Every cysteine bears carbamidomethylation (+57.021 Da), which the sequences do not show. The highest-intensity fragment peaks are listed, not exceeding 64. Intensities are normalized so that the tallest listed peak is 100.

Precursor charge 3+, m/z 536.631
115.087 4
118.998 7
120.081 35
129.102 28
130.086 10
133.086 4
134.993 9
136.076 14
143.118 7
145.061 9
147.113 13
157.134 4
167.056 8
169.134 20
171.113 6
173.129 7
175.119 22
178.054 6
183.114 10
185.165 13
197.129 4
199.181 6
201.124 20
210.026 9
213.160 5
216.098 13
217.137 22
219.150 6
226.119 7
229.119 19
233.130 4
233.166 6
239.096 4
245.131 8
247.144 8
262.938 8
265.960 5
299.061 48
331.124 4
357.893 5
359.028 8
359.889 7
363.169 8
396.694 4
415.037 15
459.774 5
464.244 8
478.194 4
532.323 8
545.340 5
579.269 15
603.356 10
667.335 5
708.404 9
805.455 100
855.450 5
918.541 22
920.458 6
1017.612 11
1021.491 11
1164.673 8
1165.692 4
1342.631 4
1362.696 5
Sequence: LDSQFVLPYLKER 0.99
Molecular formula: C75H118N18O21
Theoretical neutral mass: 1606.8719 Da
Explained intensity: 39%
Bond coverage: 8 of 12
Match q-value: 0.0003
Neutral mass: 1606.871 Da
Fragment annotation: [(120.08, "Imm-F"), (136.08, "Imm-Y"), (175.12, "y1"), (201.12, "a2"), (229.12, "b2"), (331.12, "internal DSQ"), (363.17, "internal SQF"), (459.77, "y7²⁺"), (478.19, "internal DSQF"), (545.34, "y4"), (708.40, "y5"), (805.46, "y6"), (918.54, "y7"), (1017.61, "y8"), (1164.67, "y9")]

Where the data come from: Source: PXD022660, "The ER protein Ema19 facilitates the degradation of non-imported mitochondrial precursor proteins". Species in the dataset: Chlamydomonas reinhardtii and Saccharomyces cerevisiae. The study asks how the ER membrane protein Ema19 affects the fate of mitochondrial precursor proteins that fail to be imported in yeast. Sample details: material: cell lysate; medium: full medium with 2% glucose; extract: GFP-Trap co-immunoprecipitation, on-bead tryptic digest. The peptides come from proteins digested with trypsin. Acquired on Q Exactive HF. Charge deconvolution was applied to those fragments whose charge was readable.